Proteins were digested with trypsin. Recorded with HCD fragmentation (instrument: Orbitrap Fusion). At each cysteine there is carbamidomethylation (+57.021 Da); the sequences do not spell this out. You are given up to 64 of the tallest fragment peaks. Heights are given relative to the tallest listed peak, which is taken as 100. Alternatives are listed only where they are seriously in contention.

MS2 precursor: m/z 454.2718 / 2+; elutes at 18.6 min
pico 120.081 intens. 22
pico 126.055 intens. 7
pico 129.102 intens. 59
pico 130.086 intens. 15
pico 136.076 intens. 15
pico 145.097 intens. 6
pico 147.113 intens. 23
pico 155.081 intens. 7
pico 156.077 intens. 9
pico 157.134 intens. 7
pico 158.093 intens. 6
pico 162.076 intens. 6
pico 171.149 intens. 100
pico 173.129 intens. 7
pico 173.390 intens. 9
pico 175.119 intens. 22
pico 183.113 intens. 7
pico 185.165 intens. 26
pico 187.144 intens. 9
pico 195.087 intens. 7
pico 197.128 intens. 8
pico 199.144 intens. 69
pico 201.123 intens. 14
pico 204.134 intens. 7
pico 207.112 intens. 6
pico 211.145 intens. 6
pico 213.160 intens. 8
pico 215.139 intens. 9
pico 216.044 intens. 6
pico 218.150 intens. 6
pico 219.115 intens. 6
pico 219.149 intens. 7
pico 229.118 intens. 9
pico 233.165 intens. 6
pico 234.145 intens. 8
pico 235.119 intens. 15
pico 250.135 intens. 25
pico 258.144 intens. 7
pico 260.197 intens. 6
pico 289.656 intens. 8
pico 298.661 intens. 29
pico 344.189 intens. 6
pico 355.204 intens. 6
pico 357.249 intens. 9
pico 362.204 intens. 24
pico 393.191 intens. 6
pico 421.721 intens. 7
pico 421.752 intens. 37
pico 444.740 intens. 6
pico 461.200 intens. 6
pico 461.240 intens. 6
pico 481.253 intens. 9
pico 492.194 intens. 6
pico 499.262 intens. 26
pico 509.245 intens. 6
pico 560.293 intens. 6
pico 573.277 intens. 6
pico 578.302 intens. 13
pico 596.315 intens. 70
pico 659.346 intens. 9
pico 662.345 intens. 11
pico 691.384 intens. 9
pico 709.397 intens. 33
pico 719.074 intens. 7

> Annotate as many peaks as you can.
147.113 y1; 204.134 y2; 362.204 y4; 499.262 y5; 250.135 y5++; 596.315 y6; 298.661 y6++; 709.397 y7; 355.204 y7++; 199.144 b2; 129.102 y1-H2O; 130.086 y1-NH3; 344.189 y4-H2O; 481.253 y5-H2O; 578.302 y6-H2O; 289.656 y6-H2O++; 691.384 y7-H2O; 171.149 a2; 185.165 int(VL-CO); 195.087 int(HG); 211.145 int(LP); 213.160 int(VL); 235.119 int(PH); 393.191 int(PHGT)

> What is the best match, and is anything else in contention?
1. VVLPHGTGK - 0.99

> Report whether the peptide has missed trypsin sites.
None were missed.

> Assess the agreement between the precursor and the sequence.
Error in ppm: +0.4 (calculated m/z 454.2716).